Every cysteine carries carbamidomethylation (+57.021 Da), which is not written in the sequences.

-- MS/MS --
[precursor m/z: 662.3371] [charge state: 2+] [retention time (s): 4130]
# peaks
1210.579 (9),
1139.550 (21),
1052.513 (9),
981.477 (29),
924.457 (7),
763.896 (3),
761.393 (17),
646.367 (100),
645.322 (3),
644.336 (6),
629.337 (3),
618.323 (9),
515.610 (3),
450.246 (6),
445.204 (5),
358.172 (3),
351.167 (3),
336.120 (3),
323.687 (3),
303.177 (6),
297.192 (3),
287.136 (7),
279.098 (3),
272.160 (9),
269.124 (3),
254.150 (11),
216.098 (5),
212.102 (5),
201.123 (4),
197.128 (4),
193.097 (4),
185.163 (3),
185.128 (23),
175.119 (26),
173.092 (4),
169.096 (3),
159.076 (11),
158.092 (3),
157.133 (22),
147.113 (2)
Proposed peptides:
  IASAGYDPVFGAR (99%)
Mods: none; Elemental formula: C60H90N16O18; Theoretical neutral mass: 1322.6619 Da; Precursor mass error: -1.7 ppm; Explained intensity: 84%; Bond coverage: 10 of 12; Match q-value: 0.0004; Source protein: Chaperone protein ClpB (clpB, Q1LLY8); Organism: Cupriavidus metallidurans; Residues whose order the peaks leave open: P8-V9, G11-A12
Assignments:
646.367 y6
981.477 y9
175.119 y1
185.128 b2
157.133 a2
1139.550 y11
761.393 y7
254.150 b3-H2O
159.076 int(AS)
272.160 b3
1052.513 y10
1210.579 y12
924.457 y8
287.136 int(ASAG)
303.177 y3
450.246 y4
216.098 int(SAG)
197.128 int(PV)
158.092 y1-NH3
629.337 y6-NH3
279.098 int(YD)
336.120 int(GYD)
323.687 y6^2

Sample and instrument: The sample analysed here came from Cupriavidus metallidurans CH34. The sample: medium: Tris-buffered mineral salt medium with sodium gluconate. Digestion protease: trypsin. The instrument was Orbitrap Exploris 480, and the fragmentation method was HCD.